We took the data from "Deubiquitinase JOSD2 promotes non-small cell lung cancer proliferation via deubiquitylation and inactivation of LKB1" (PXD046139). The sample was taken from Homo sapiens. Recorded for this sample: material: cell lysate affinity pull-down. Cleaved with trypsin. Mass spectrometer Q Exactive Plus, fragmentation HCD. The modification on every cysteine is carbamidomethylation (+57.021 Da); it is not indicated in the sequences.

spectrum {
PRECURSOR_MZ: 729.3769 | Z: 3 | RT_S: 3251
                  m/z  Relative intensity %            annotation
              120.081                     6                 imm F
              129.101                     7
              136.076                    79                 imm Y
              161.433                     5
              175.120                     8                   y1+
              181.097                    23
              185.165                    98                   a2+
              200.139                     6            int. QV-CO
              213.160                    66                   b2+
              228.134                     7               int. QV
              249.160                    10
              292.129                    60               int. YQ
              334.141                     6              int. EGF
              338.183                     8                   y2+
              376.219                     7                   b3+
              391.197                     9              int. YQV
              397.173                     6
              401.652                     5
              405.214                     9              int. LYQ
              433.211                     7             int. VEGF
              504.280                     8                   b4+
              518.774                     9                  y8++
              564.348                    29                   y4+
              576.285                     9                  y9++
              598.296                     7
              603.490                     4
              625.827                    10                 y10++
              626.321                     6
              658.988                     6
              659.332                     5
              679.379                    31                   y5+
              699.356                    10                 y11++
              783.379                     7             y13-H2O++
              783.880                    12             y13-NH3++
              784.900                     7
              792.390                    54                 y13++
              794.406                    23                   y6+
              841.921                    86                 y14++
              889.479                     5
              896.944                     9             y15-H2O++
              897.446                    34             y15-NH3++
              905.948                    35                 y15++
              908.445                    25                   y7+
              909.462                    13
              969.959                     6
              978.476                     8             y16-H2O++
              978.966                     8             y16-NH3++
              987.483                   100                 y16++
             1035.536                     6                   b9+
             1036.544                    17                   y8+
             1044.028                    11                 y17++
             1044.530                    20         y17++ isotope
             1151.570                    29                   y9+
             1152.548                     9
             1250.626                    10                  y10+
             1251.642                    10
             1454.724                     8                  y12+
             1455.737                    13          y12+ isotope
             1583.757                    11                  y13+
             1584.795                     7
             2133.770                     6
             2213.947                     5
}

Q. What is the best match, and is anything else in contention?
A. VLYQVEGFVDKNN[Deamidated]DLLYR (confidence 0.98)

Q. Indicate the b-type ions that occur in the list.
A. b2, b3, b4 and b9.

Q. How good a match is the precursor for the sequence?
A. Calc. m/z 729.3758, error +1.5 ppm.

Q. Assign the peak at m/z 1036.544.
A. The identity of the m/z 1036.544 peak is y8+: the last 8 residues (KNNDLLYR), charge 1+.

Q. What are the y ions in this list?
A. y1, y2, y4, y5, y6, y7, y8, y9, y10, y11, y12, y13, y14, y15, y16 and y17.